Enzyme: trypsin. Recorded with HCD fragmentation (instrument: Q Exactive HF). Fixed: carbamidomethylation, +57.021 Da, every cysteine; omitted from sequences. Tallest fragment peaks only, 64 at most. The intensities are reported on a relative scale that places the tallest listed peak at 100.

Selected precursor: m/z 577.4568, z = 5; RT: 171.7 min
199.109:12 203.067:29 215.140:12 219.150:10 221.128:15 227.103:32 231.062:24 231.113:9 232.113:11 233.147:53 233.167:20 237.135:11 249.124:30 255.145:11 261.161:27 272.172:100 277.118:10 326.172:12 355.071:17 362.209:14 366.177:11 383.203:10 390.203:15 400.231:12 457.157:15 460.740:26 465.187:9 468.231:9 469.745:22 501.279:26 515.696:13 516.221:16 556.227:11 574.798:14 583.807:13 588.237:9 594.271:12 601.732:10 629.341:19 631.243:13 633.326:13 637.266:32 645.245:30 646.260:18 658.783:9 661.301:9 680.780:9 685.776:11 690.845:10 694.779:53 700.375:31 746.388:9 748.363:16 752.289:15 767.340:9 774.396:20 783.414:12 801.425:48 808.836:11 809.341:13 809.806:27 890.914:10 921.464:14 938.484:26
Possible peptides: {"DDPEVQFSWFVDDVEVHTAQTQPR plus a calcium ion in place of two protons (+37.947 Da), site not determined": "good"}
Measured neutral mass: 2882.248 Da
Labelled peaks: y2 272.172, y7 801.425, internal-PE 227.103, y6 700.375, a2 203.067, y8-H2O++ 460.740, y8 938.484, y4 501.279, b2 231.062, y8++ 469.745, y5 629.341, b4 457.157, y8-NH3 921.464, y10-H2O++ 574.798, y10++ 583.807, y3 400.231, internal-PE-CO 199.109, internal-PEV 326.172, y7-H2O 783.414, y2-NH3 255.145, b5 556.227, internal-VH 237.135, internal-EVH 366.177, y12++ 690.845, y3-NH3 383.203, y13++ 767.340